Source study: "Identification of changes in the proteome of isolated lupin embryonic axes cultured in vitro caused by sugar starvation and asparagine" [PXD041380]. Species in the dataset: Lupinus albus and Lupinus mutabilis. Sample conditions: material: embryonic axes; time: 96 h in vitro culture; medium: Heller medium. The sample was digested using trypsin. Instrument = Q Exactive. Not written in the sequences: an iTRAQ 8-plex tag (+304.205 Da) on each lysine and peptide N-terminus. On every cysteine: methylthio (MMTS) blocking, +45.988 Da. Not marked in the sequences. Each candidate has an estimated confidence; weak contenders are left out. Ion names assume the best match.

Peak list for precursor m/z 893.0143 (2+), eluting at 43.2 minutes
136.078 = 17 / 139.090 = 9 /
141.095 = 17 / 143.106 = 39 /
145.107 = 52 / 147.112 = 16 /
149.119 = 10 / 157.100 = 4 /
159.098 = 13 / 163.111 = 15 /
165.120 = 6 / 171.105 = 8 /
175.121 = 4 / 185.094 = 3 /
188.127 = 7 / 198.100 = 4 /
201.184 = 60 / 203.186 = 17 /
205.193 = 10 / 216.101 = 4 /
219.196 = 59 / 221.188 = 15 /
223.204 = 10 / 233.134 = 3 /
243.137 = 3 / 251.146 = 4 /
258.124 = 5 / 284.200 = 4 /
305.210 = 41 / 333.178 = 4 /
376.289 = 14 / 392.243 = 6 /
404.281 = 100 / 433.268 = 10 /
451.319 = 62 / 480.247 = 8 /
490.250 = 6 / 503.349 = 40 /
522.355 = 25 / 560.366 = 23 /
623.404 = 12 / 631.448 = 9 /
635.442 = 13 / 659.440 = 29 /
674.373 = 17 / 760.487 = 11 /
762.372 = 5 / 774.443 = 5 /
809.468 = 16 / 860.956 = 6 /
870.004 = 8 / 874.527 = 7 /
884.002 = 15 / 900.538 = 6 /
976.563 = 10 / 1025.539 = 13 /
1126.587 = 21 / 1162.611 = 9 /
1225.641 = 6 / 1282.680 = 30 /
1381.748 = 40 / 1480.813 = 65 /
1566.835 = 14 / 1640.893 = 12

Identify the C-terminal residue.
K, lysine.

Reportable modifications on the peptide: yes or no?
No modifications to list.

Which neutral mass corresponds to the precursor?
1784.014 Da, i.e. (m/z − 1.00728) × 2.

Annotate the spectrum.
y1 451.319; y2 522.355; y3 623.404; y5 809.468; y7 1025.539; y8 1126.587; y10 1282.680; y11 1381.748; b1 404.281; b2 503.349; b3 560.366; b4 659.440; b5 760.487; b7 976.563; a1 376.289; a4 631.448; p-H2O 2+ 884.002; intact tag 305.210

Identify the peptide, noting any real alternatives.
VVGVTSEGETAK
P(correct): 0.99

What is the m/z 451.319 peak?
Ion: y1. m/z: 451.319. Corresponds to the last residue (K), charge 1+.